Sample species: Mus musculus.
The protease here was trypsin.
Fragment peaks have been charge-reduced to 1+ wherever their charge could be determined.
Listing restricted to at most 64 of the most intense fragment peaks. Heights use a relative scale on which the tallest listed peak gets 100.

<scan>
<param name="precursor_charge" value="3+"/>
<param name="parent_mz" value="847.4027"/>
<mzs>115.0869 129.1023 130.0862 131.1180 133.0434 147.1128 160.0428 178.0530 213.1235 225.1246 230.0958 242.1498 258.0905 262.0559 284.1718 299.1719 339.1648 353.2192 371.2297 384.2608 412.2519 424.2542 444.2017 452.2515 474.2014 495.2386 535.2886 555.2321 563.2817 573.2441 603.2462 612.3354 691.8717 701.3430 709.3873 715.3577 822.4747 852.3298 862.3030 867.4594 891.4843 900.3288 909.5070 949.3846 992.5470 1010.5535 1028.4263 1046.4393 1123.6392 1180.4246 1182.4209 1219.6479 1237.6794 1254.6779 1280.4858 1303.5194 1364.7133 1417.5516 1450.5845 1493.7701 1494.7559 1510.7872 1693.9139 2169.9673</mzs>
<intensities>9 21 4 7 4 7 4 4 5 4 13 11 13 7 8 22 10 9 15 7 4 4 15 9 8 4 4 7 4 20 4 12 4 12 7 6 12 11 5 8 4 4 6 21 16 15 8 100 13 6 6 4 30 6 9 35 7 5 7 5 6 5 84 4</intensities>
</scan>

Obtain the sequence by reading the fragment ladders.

With a charge of 3+, the precursor at m/z 847.4027 amounts to 2539.186 Da as a neutral molecule.

y series, C-terminal end first, starting from the mass of water plus a proton (19.018):
y1 147.1128: +128.0950 = K
y2 284.1718: +137.0590 = H
y3 444.2017: +160.0299 = C(+57.02)
y4 573.2441: +129.0424 = E
y5 701.3430: +128.0989 = K
y6 852.3298: +150.9868 = C(+47.98)
y7 949.3846: +97.0548 = P
y8 1046.4393: +97.0547 = P
y10 1303.5194: +257.0801 = a gap consistent with C(+57.02) + P
y11 1417.5516: +114.0322 = N
y? 2169.9673: +752.4157 = residues not identified by this step
MH+ minus the last y ion: 370.23 = residues not identified by this step

From the N-terminus, the b series, with one proton (1.007) as its origin:
b? 371.2297: +370.2224 = residues not identified by this step
b? 612.3354: +241.1057 = residues not identified by this step
b? 709.3873: +97.0519 = P
b? 822.4747: +113.0874 = L/I
b? 909.5070: +87.0323 = S
b? 1010.5535: +101.0465 = T
b? 1123.6392: +113.0857 = L/I
b? 1237.6794: +114.0402 = N
b? 1494.7559: +257.0765 = a gap consistent with C(+57.02) + P

That gives [gap 370.2224][gap 241.1057]PLSTLN[gap 257.0765]PPC(+47.98)KEC(+57.02)HK; these steps do not settle the rest. L = Leu or Ile.

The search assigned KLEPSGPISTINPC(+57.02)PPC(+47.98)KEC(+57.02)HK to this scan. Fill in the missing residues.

Gap 370.2224 -> KLE (370.222)
Gap 241.1057 -> PSG (241.106)
Gap 257.0765 -> PC(+57.02) (257.083)
The peptide's calculated mass is 2539.187 Da.

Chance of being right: 90%
What each peak is:
- 129.1023: y1-H2O
- 130.0862: y1-NH3
- 133.0434: immonium C(cam)
- 147.1128: y1
- 230.0958: internal PC(+57.02)-CO
- 258.0905: internal PC(+57.02)
- 284.1718: y2
- 339.1648: internal PSGP
- 353.2192: b3-H2O
- 371.2297: b3
- 444.2017: y3
- 452.2515: internal PSGPI
- 474.2014: internal PPC(+47.98)K
- 555.2321: y4-H2O
- 573.2441: y4
- 603.2462: internal PPC(+47.98)KE
- 612.3354: b6
- 701.3430: y5
- 709.3873: b7
- 822.4747: b8
- 852.3298: y6
- 891.4843: b9-H2O
- 909.5070: b9
- 949.3846: y7
- 992.5470: b10-H2O
- 1010.5535: b10
- 1028.4263: y8-H2O
- 1046.4393: y8
- 1123.6392: b11
- 1237.6794: b12
- 1303.5194: y10
- 1417.5516: y11
- 1494.7559: b14
- 2169.9673: y19